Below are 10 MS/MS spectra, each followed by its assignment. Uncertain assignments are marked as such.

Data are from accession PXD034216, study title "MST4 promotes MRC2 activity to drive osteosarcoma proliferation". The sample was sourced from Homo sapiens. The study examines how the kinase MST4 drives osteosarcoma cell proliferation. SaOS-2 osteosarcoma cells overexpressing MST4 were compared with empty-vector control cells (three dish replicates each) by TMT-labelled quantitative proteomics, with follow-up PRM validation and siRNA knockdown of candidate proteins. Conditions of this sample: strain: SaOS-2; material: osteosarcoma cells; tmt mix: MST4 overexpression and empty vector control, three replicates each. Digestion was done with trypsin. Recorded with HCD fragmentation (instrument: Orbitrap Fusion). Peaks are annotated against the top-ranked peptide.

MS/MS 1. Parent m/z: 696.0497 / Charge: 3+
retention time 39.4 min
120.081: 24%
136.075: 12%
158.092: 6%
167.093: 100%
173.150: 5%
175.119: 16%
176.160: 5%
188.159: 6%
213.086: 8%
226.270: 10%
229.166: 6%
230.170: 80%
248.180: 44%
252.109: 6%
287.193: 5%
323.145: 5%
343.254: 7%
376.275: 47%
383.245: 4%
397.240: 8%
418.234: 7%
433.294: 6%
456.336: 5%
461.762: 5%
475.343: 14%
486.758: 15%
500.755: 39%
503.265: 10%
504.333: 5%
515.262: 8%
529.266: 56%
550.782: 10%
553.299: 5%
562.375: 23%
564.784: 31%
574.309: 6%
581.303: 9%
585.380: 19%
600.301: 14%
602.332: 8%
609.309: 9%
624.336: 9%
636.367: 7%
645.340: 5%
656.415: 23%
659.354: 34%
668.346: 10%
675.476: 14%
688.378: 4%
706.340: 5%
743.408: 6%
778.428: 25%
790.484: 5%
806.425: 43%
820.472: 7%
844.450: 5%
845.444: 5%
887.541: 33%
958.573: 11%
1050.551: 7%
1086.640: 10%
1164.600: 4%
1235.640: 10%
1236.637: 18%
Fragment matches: 120.081 immonium F; 213.086 int(PD); 230.170 whole tag; 252.109 int(H[Carbamidomethyl]G); 287.193 b1; 323.145 int(H[Carbamidomethyl]GA); 376.275 y1; 475.343 y2; 500.755 b7²⁺; 503.265 b3; 529.266 b8²⁺; 562.375 y3; 564.784 b9²⁺; 600.301 b10²⁺; 602.332 b4; 659.354 b5; 706.340 b12²⁺; 778.428 a6; 790.484 y5; 806.425 b6; 887.541 y6; 958.573 y7; 1086.640 y9
Plausible peptides:
#1 [TMT6plex]-GSEVGFH[Carbamidomethyl]GAAPDISVK[TMT6plex] [good, 90%]
Mods: a TMT 6/10/11-plex tag on the N-terminus, carbamidomethylation on H7 and a TMT 6/10/11-plex tag on K16; Explained intensity: 53%; Species: Homo sapiens

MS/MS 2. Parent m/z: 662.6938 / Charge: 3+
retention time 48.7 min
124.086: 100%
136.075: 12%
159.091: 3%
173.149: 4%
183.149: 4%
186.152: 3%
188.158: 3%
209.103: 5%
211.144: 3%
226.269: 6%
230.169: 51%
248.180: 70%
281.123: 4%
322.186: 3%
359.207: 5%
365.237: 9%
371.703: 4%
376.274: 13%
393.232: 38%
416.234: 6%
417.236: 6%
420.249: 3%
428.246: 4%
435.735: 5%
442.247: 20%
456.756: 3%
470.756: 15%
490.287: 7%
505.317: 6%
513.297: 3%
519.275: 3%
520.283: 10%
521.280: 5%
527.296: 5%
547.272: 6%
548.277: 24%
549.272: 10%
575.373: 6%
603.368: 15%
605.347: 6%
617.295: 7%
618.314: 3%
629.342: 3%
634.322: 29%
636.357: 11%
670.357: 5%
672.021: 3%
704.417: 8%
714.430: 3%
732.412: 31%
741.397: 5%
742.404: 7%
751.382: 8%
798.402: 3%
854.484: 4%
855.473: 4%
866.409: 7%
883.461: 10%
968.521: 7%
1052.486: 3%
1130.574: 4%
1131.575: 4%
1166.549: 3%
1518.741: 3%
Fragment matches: 136.075 immonium Y; 230.169 whole tag; 371.703 y4²⁺; 376.274 y1; 428.246 y5²⁺; 442.247 b2; 605.347 y3; 670.357 b4; 741.397 b5; 742.404 y4; 854.484 b6; 855.473 y5; 968.521 b7; 1131.575 b8
Plausible peptides:
#1 [TMT6plex]-Q[Ammonia-loss]TLDALNYLHDNK[TMT6plex] [tentative, 40%]

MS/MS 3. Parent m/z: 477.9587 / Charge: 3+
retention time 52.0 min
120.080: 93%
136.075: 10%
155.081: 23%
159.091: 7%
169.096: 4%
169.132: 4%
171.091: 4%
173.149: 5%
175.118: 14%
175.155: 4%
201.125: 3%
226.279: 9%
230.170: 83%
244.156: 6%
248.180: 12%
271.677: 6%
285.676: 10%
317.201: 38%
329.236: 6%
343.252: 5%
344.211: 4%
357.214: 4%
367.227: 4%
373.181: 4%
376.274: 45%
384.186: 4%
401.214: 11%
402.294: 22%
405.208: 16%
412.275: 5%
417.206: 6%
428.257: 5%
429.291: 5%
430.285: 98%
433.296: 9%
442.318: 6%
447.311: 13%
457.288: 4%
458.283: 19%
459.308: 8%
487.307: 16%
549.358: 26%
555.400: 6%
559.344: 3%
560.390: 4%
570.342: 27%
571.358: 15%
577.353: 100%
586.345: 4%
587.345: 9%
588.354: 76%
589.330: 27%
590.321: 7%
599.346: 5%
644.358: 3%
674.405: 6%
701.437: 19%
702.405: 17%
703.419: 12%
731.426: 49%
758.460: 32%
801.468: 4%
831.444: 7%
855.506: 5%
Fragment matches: 120.080 immonium F; 155.081 int(PG); 230.170 whole tag; 285.676 y3-H2O²⁺; 317.201 b1; 376.274 y1; 402.294 a2; 412.275 b2-H2O; 428.257 y6²⁺; 430.285 b2; 459.308 y2; 549.358 a3; 559.344 b3-H2O; 570.342 y3-H2O; 577.353 b3; 588.354 y3; 674.405 b4; 701.437 y4; 731.426 b5; 758.460 y5; 855.506 y6
Plausible peptides:
#1 [TMT6plex]-SLFPGLET[Dehydrated]K[TMT6plex] [fair, 80%]
#2 [TMT6plex]-SLFPGLE[Dehydrated]TK[TMT6plex] [speculative, 10%]
Positional isomers that this scan does not fully resolve.
Species: Homo sapiens

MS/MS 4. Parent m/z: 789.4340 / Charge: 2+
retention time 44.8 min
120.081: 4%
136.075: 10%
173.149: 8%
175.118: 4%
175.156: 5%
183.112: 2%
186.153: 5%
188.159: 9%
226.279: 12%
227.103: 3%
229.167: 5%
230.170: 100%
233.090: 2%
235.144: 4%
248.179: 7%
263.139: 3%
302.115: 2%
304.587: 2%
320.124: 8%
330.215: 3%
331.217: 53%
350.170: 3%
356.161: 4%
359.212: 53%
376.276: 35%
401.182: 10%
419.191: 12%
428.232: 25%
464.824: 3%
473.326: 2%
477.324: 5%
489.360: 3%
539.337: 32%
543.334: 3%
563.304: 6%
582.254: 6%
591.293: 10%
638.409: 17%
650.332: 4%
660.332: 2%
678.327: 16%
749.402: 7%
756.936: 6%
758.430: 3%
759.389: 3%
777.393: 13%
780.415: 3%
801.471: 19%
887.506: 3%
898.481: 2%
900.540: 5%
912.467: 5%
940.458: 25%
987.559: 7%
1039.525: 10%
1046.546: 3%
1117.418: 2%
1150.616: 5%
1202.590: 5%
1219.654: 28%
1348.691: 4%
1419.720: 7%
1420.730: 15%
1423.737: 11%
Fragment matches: 136.075 immonium Y; 230.170 whole tag; 233.090 int(S[Dehydrated]Y); 235.144 int(VY-CO); 263.139 int(VY); 302.115 int(S[Dehydrated]YS-H2O); 320.124 int(S[Dehydrated]YS); 331.217 a1; 350.170 int(YSV); 359.212 b1; 376.276 y1; 419.191 int(S[Dehydrated]YSV); 428.232 b2; 539.337 y2; 563.304 a3; 591.293 b3; 638.409 y3; 650.332 a4; 678.327 b4; 749.402 a5; 759.389 b5-H2O; 777.393 b5; 780.415 precursor-H2O²⁺; 801.471 y4; 900.540 y5; 912.467 a6; 940.458 b6; 987.559 y6; 1039.525 b7; 1150.616 y7; 1202.590 b8; 1219.654 y8
Plausible peptides:
#1 [TMT6plex]-ES[Dehydrated]YSVYVYK[TMT6plex] [good, 90%]
Mods: a TMT 6/10/11-plex tag on the N-terminus, dehydration on S2 and a TMT 6/10/11-plex tag on K9; Explained intensity: 77%

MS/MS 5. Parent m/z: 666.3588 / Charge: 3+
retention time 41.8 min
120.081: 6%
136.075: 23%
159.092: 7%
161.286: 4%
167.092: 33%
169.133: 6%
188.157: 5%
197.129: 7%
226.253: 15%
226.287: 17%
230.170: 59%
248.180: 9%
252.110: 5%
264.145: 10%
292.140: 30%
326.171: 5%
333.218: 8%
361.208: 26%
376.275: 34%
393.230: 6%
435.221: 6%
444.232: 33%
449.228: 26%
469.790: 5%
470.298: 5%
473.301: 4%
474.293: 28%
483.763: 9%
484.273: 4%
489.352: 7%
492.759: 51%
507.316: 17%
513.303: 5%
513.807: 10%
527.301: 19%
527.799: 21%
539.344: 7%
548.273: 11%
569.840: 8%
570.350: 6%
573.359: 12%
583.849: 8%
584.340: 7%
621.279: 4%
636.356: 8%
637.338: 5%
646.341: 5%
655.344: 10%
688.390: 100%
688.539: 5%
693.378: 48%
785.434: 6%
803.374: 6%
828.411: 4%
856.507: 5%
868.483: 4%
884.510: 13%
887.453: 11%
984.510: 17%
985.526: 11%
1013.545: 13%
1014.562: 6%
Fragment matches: 169.133 int(PV-CO); 197.129 int(PV); 230.170 whole tag; 252.110 int(H[Carbamidomethyl]G); 264.145 int(PH[Carbamidomethyl]-CO); 292.140 int(PH[Carbamidomethyl]); 326.171 int(PVE); 333.218 a1; 361.208 b1; 376.275 y1; 435.221 y5-H2O²⁺; 444.232 y5²⁺; 474.293 b2; 492.759 y6²⁺; 507.316 y2; 548.273 y7-H2O²⁺; 573.359 b3; 636.356 y3; 646.341 y9-H2O²⁺; 655.344 y9²⁺; 688.390 b4; 693.378 y4; 785.434 b5; 856.507 a6; 884.510 b6; 887.453 y5; 984.510 y6; 1013.545 b7
Plausible peptides:
#1 [TMT6plex]-MIVDPVEPH[Carbamidomethyl]GEMK[TMT6plex] [fair, 75%]

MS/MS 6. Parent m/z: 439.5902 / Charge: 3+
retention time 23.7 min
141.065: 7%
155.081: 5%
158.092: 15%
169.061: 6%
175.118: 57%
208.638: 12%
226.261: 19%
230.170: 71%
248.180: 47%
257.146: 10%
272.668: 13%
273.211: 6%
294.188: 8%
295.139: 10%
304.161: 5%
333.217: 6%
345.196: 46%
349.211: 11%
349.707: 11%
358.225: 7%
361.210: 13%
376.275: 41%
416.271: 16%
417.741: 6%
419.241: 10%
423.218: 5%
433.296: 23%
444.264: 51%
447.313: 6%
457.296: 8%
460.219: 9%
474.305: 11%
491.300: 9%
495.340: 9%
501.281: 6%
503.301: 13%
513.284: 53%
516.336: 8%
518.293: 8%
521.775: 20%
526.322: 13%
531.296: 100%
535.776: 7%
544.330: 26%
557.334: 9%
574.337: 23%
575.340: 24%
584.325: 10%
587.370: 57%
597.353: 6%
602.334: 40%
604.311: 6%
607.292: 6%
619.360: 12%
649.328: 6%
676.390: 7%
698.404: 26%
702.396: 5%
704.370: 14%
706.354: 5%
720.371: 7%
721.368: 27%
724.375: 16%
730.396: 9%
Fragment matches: 141.065 int(T[Dehydrated]G); 155.081 int(AT[Dehydrated]); 208.638 y2-NH3²⁺; 230.170 whole tag; 294.188 y4²⁺; 345.196 b1; 349.211 y5-H2O²⁺; 349.707 y5-NH3²⁺; 376.275 y1; 416.271 a2; 433.296 y2; 444.264 b2; 503.301 a3; 513.284 b3-H2O; 516.336 y3; 531.296 b3; 574.337 a4; 584.325 b4-H2O; 587.370 y4; 602.334 b4; 698.404 y5-NH3; 702.396 a5; 730.396 b5
Plausible peptides:
#1 [TMT6plex]-DVSAQAT[Dehydrated]GK[TMT6plex] [good, 90%]
Mods: a TMT 6/10/11-plex tag on the N-terminus, dehydration on T7 and a TMT 6/10/11-plex tag on K9; Explained intensity: 56%; Species: Homo sapiens

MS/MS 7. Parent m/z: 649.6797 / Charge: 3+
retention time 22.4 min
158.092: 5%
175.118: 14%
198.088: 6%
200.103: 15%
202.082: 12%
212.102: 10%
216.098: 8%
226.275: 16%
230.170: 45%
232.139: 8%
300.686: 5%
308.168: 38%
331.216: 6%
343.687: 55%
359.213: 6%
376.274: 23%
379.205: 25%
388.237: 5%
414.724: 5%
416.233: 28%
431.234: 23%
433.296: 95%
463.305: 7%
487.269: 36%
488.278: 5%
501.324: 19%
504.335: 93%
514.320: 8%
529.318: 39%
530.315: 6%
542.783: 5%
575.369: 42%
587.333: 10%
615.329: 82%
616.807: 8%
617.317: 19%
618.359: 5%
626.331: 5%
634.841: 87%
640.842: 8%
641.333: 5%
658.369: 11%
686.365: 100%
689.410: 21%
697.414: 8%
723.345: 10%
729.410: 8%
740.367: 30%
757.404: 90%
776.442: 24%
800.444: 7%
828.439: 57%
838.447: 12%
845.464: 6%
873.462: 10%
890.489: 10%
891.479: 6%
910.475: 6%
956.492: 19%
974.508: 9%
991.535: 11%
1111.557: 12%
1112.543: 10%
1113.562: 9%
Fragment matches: 198.088 int(TN-H2O); 200.103 int(AQ); 202.082 int(NS); 216.098 int(TN); 230.170 whole tag; 376.274 y1; 388.237 a2; 416.233 b2; 433.296 y2; 487.269 b3; 504.335 y3; 575.369 y4; 587.333 a4; 615.329 b4; 658.369 a5; 686.365 b5; 689.410 y5; 729.410 a6; 757.404 b6; 776.442 y6; 800.444 a7; 828.439 b7; 873.462 y7-NH3; 890.489 y7; 956.492 b8; 974.508 y8-NH3; 991.535 y8
Plausible peptides:
#1 [TMT6plex]-S[Formyl]AAQAAAQTNSNAAGK[TMT6plex] [good, 85%]
Mods: a TMT 6/10/11-plex tag on the N-terminus, formylation on S1 and a TMT 6/10/11-plex tag on K16; Explained intensity: 61%; Species: Homo sapiens

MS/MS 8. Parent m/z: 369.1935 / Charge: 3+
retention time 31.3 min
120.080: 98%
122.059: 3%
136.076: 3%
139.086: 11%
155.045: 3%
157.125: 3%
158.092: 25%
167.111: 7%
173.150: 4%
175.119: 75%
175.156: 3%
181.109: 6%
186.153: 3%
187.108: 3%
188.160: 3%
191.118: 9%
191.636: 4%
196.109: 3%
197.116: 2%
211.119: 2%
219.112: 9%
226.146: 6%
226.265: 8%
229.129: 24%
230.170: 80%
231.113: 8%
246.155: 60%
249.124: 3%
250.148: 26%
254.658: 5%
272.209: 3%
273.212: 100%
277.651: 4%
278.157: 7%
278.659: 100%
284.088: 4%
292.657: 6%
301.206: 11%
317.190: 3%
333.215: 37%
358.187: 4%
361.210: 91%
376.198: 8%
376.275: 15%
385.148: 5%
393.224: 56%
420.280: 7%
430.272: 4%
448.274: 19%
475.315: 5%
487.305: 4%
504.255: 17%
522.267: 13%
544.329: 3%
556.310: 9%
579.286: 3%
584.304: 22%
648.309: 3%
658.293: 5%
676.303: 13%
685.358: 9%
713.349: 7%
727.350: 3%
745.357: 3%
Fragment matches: 120.080 immonium F; 158.092 y1-NH3; 175.119 y1; 191.118 int(FA-CO); 197.116 y3²⁺; 219.112 int(FA); 229.129 y2-NH3; 230.170 whole tag; 246.155 y2; 249.124 y7³⁺; 333.215 a1; 361.210 b1; 376.198 y3-NH3; 393.224 y3; 430.272 a2; 504.255 y4-H2O; 522.267 y4; 556.310 a4; 579.286 y5; 584.304 b4; 648.309 y6; 713.349 b5; 727.350 y7-H2O; 745.357 y7
Plausible peptides:
#1 [TMT6plex]-MPS[Dehydrated]GEFAR [good, 90%]
Mods: a TMT 6/10/11-plex tag on the N-terminus and dehydration on S3; Explained intensity: 60%; Species: Homo sapiens

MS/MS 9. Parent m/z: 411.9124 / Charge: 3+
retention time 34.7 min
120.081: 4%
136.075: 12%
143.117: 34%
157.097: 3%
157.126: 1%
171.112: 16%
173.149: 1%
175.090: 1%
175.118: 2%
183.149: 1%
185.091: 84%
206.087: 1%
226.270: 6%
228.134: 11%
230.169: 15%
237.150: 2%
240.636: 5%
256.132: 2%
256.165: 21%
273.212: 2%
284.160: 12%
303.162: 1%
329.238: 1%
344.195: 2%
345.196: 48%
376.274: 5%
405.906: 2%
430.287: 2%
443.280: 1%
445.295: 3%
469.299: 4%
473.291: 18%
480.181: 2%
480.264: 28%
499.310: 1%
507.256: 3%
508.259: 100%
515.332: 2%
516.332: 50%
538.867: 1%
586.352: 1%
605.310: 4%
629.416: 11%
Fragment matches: 136.075 immonium Y; 230.169 whole tag; 345.196 b1; 376.274 y1; 405.906 precursor-H2O³⁺; 445.295 y2; 480.264 a2; 499.310 y3-NH3; 508.259 b2; 516.332 y3; 605.310 b3; 629.416 y4
Plausible peptides:
#1 [TMT6plex]-DYPLAS[Dehydrated]K[TMT6plex] [good, 90%]
Mods: a TMT 6/10/11-plex tag on the N-terminus, dehydration on S6 and a TMT 6/10/11-plex tag on K7; Explained intensity: 53%

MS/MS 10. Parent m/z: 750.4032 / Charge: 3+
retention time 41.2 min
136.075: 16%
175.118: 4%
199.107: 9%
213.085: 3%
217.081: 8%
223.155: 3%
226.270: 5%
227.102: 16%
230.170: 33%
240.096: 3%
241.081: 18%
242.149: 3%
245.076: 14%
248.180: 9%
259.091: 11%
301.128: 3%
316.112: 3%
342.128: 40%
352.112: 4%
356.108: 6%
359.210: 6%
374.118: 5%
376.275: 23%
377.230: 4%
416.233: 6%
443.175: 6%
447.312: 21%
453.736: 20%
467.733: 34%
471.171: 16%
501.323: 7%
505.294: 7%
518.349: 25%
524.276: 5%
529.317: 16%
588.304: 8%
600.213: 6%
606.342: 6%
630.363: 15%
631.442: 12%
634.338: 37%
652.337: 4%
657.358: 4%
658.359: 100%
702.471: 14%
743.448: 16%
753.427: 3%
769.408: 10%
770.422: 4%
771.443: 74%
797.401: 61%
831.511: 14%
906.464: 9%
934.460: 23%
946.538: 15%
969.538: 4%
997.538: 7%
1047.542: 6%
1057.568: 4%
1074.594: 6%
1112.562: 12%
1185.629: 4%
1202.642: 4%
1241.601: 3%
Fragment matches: 136.075 immonium Y; 230.170 whole tag; 316.112 int(N[Deamidated]EA); 376.275 y1; 447.312 y2; 467.733 b5²⁺; 501.323 y3-NH3; 505.294 b2; 518.349 y3; 524.276 b6²⁺; 588.304 b7²⁺; 606.342 a3; 634.338 b3; 652.337 b8²⁺; 702.471 y5; 769.408 a4; 797.401 b4; 831.511 y6; 906.464 a5; 934.460 b5; 946.538 y7; 1047.542 b6; 1057.568 y8-NH3; 1074.594 y8; 1185.629 y9-NH3
Plausible peptides:
#1 [TMT6plex]-FQEYHIQQN[Deamidated]EALAAK[TMT6plex] [firm, 99%]
Mods: a TMT 6/10/11-plex tag on the N-terminus, deamidation on N9 and a TMT 6/10/11-plex tag on K15; Explained intensity: 44%; Species: Homo sapiens